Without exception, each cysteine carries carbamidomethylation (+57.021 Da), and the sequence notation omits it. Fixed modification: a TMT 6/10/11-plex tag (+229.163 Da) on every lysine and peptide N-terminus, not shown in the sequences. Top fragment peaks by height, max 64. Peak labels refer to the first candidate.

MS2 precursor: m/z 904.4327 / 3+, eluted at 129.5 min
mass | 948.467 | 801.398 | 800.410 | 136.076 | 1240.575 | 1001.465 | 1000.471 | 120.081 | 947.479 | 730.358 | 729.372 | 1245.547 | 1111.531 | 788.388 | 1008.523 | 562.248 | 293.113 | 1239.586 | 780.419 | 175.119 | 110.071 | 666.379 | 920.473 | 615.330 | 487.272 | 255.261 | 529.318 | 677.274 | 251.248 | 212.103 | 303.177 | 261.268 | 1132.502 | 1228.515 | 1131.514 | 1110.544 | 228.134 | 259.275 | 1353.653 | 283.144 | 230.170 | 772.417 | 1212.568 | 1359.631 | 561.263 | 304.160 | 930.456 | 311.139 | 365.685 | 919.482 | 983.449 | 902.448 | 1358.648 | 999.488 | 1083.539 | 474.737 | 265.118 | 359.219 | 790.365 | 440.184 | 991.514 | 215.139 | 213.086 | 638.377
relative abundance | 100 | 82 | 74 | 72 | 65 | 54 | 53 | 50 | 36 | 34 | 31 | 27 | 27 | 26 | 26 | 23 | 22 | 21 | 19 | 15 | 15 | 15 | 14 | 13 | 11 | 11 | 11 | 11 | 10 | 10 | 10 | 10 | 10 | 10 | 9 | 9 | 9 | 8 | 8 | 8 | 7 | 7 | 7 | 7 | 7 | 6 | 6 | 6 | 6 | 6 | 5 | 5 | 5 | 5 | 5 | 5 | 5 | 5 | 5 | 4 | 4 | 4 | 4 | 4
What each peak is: {"175.119": "y1", "303.177": "y2", "561.263": "y4", "788.388": "y6", "1000.471": "y8", "1131.514": "y9", "1245.547": "y10", "1358.648": "y11", "359.219": "b1", "487.272": "b2", "615.330": "b3", "730.358": "b4", "801.398": "b5", "948.467": "b6", "1111.531": "b7", "1240.575": "b8", "1353.653": "b9", "983.449": "y8-NH3", "1228.515": "y10-NH3", "930.456": "b6-H2O", "920.473": "a6", "1083.539": "a7", "1212.568": "a8", "213.086": "int. PN(deam)", "228.134": "int. LN", "265.118": "int. YE-CO", "283.144": "int. FY-CO", "293.113": "int. YE", "311.139": "int. FY", "440.184": "int. FYE", "120.081": "imm(F)", "136.076": "imm(Y)", "230.170": "cleaved tag"}
Match: EQQN(deam)AFYEILNMPN(deam)LNEEQR
Chance of being right: 0.85
Other possibilities: EQQN(deam)AFYEILNMPNLNEEQ(deam)R, 0.10
Mods: deamidation on N4 and deamidation on N14
Molecular formula: C114[13C]4H180N29[15N]O41S
Precursor neutral mass: 2710.276 Da

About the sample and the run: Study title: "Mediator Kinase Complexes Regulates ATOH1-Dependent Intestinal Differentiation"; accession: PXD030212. Organism: Mus musculus. Sample details: material: small intestinal organoids. Cleavage enzyme: trypsin. The measurements were made on Orbitrap Exploris 480.